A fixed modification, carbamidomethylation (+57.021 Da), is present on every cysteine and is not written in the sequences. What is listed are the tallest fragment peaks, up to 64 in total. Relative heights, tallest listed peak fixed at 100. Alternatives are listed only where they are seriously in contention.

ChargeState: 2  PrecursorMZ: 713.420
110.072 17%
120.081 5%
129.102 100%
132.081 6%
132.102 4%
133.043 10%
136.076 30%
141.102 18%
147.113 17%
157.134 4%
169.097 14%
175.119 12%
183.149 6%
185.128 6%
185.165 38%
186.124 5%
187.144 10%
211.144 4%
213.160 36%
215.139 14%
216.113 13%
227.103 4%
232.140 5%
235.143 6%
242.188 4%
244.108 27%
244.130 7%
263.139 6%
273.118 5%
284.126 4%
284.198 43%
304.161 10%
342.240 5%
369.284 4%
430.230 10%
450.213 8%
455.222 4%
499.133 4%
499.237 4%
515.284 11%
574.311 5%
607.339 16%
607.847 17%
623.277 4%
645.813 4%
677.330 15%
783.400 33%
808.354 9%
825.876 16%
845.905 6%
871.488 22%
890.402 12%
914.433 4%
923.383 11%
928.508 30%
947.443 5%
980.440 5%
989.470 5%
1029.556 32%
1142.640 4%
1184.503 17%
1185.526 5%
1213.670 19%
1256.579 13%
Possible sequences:
1. IVALTGPEGLKAEK	fairly confident, 90%
Modified residues: none; Intensity explained: 44%; Backbone bonds with an ion: 6 of 13; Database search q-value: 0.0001; Measured neutral mass: 1424.825 Da
Fragment annotation:
y1-H2O: 129.10
y1: 147.11
a2: 185.17
b2: 213.16
internal-GPE: 284.13
b3: 284.20
y10^2+: 515.28
y12^2+: 607.34
y8: 871.49
y9: 928.51
y10: 1029.56
y11: 1142.64
y12: 1213.67

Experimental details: Organism(s): Nematostella vectensis. Enzyme used for proteolysis: trypsin. Spectra were acquired by HCD fragmentation; the instrument was Q Exactive.